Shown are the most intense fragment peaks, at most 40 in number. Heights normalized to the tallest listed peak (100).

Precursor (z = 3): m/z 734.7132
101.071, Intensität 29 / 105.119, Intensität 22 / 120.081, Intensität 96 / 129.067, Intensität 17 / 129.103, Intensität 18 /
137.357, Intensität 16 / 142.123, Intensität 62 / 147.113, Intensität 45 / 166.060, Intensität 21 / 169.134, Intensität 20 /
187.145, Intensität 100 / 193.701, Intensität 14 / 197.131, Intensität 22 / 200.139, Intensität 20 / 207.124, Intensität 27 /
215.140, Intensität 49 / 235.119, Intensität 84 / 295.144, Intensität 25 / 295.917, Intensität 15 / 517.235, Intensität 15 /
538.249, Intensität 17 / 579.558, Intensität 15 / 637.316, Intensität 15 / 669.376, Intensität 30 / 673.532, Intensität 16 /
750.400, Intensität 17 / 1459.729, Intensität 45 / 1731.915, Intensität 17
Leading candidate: ITFFPHPDIQQQIVDFEK
Match probability: 0.90
Modified residues: none; Elemental formula: C104H152N24O29; Mass error: +0.9 ppm; Bonds covered: 6 of 17; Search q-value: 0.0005; Source protein: Minor teichoic acid biosynthesis protein GgaB (ggaB, P46918); Protein positions: 758-775; Protein's organism: Bacillus subtilis; Neutral mass: 2201.118 Da; Order not fixed by the main ion series: I1-T2, F3-H6, P7-Q12, D15-E17
Annotated peaks:
101.071, Intensität 29 imm. Q / 105.119, Intensität 22 ? / 120.081, Intensität 96 imm. F / 129.067, Intensität 17 ? / 129.103, Intensität 18 y1-H2O /
137.357, Intensität 16 ? / 142.123, Intensität 62 ? / 147.113, Intensität 45 y1 / 166.060, Intensität 21 ? / 169.134, Intensität 20 ? /
187.145, Intensität 100 a2 / 193.701, Intensität 14 ? / 197.131, Intensität 22 b2-H2O / 200.139, Intensität 20 ? / 207.124, Intensität 27 PH-CO internal /
215.140, Intensität 49 b2 / 235.119, Intensität 84 PH internal / 295.144, Intensität 25 FF internal / 295.917, Intensität 15 ? / 517.235, Intensität 15 ? /
538.249, Intensität 17 y4 / 579.558, Intensität 15 ? / 637.316, Intensität 15 y5 / 669.376, Intensität 30 ? / 673.532, Intensität 16 ? /
750.400, Intensität 17 y6 / 1459.729, Intensität 45 y12 / 1731.915, Intensität 17 ?

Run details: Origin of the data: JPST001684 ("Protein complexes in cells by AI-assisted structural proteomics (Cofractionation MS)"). Sample source (organism): Bacillus subtilis subsp. subtilis str. 168. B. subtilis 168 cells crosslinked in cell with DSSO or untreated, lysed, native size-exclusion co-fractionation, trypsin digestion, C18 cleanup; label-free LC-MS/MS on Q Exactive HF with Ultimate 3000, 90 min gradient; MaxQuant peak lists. Sample conditions: strain: 168. The peptides come from proteins digested with trypsin.